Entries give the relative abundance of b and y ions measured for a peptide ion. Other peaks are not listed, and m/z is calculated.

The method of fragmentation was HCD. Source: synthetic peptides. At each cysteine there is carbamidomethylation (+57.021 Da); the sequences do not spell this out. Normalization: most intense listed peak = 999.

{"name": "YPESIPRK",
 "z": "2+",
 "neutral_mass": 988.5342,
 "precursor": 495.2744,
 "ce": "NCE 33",
 "mz": [147.113, 261.123, 390.166, 400.267, 413.743, 513.351, 600.383, 729.425, 826.478],
 "I": [490, 150, 30, 200, 999, 80, 609, 729, 310],
 "ion": ["y1", "b2", "b3", "y3", "y7++", "y4", "y5", "y6", "y7"]}

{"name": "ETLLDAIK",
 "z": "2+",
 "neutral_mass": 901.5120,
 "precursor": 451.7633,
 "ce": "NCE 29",
 "mz": [147.113, 231.098, 260.197, 331.234, 336.718, 387.242, 446.261, 559.345, 672.429, 773.477],
 "I": [260, 70, 150, 270, 140, 20, 969, 999, 480, 60],
 "ion": ["y1", "b2", "y2", "y3", "y6++", "y7++", "y4", "y5", "y6", "y7"]}

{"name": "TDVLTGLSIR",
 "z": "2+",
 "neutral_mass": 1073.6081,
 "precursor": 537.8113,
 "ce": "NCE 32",
 "mz": [175.119, 217.082, 288.203, 316.150, 375.235, 429.234, 488.319, 530.282, 545.341, 646.388, 759.472, 858.541, 973.568],
 "I": [80, 769, 30, 599, 100, 40, 70, 20, 519, 999, 649, 210, 30],
 "ion": ["y1", "b2", "y2", "b3", "y3", "b4", "y4", "b5", "y5", "y6", "y7", "y8", "y9"]}

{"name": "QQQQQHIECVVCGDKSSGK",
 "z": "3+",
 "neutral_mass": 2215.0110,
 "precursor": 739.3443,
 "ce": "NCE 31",
 "mz": [147.113, 204.134, 257.124, 291.166, 378.198, 385.183, 389.683, 419.690, 446.225, 469.224, 506.293, 510.746, 513.242, 518.758, 590.762, 598.774, 621.320, 640.296, 641.300, 663.295, 678.342, 719.837, 778.359, 788.366, 838.372, 852.396, 916.425, 937.441, 963.433, 980.454, 1035.460, 1036.509, 1196.540, 1325.582],
 "I": [51, 68, 186, 85, 135, 68, 51, 271, 17, 220, 237, 102, 17, 51, 135, 85, 51, 85, 17, 85, 390, 119, 17, 203, 999, 85, 85, 626, 34, 169, 51, 203, 102, 135],
 "ion": ["y1", "y2", "b2", "y3", "y4", "b3", "b6++", "y8++", "b7++", "y9++", "y5", "b8++", "b4", "y10++", "b9++", "y11++", "y6", "b10++", "b5", "y12++", "y7", "y13++", "b6", "y14++", "y8", "y15++", "y16++", "y9", "b16++", "y17++", "b18++", "y10", "y11", "y12"]}

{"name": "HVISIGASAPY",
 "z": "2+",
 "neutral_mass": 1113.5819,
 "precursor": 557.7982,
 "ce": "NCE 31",
 "mz": [182.081, 237.135, 279.134, 350.171, 350.219, 383.216, 437.251, 550.335, 607.356, 678.393, 765.425, 836.462],
 "I": [40, 60, 999, 30, 50, 10, 30, 40, 40, 60, 50, 80],
 "ion": ["y1", "b2", "y2", "y3", "b3", "b8++", "b4", "b5", "b6", "b7", "b8", "b9"]}

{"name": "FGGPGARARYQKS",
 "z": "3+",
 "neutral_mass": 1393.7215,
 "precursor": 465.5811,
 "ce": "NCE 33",
 "mz": [205.097, 262.119, 567.312, 595.823, 624.334, 645.347],
 "I": [60, 10, 80, 270, 999, 30],
 "ion": ["b2", "b3", "y10++", "y11++", "y12++", "b12++"]}

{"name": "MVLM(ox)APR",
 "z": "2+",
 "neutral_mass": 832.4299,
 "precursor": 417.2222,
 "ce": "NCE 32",
 "mz": [175.119, 231.116, 272.172, 302.168, 343.209, 344.200, 490.244, 491.236, 603.328, 702.397],
 "I": [423, 322, 660, 119, 372, 51, 440, 51, 999, 271],
 "ion": ["y1", "b2", "y2", "y5++", "y3", "b3", "y4", "b4", "y5", "y6"]}

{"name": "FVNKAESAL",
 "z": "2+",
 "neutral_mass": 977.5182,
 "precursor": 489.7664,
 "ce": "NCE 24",
 "mz": [132.102, 203.139, 247.144, 290.171, 345.184, 361.187, 388.701, 416.232, 419.214, 424.219, 560.319, 618.346, 689.362, 732.389, 776.394, 831.457, 847.431],
 "I": [400, 140, 320, 50, 10, 30, 80, 20, 10, 110, 30, 60, 130, 999, 210, 130, 430],
 "ion": ["y1", "y2", "b2", "y3", "b6++", "b3", "b7++", "y8++", "y4", "b8++", "b5", "y6", "b6", "y7", "b7", "y8", "b8"]}

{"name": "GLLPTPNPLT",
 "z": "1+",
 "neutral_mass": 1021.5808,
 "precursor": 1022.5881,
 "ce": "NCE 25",
 "mz": [284.197, 330.202, 381.250, 482.297, 541.298, 579.350, 642.346, 693.393, 739.398, 790.446, 852.483, 903.530],
 "I": [30, 150, 20, 40, 789, 10, 30, 180, 999, 30, 230, 200],
 "ion": ["b3", "y3", "b4", "b5", "y5", "b6", "y6", "b7", "y7", "b8", "y8", "b9"]}

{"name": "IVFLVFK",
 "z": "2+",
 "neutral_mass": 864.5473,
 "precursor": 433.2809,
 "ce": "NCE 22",
 "mz": [147.113, 213.160, 294.181, 327.205, 360.228, 376.739, 393.250, 506.334, 653.402, 752.471],
 "I": [10, 320, 50, 20, 40, 10, 40, 50, 999, 220],
 "ion": ["y1", "b2", "y2", "y5++", "b3", "y6++", "y3", "y4", "y5", "y6"]}

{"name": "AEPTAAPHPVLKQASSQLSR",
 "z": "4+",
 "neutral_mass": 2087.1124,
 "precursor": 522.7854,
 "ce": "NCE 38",
 "mz": [175.119, 201.087, 262.151, 375.235, 438.589, 484.276, 502.778, 503.294, 516.627, 540.306, 559.320, 563.985, 590.326, 608.854, 657.380, 677.358, 725.910, 748.395, 774.436, 809.955, 845.473, 876.453, 895.997, 1004.548, 1117.632, 1216.701, 1313.754],
 "I": [291, 690, 254, 400, 36, 36, 218, 400, 91, 18, 182, 36, 563, 73, 963, 781, 145, 981, 309, 164, 145, 999, 236, 400, 381, 109, 781],
 "ion": ["y1", "b2", "y2", "y3", "y12+++", "y13+++", "y9++", "y4", "y14+++", "y15+++", "y10++", "y16+++", "y5", "y11++", "y12++", "y6", "y13++", "y7", "y14++", "y15++", "y16++", "y8", "y17++", "y9", "y10", "y11", "y12"]}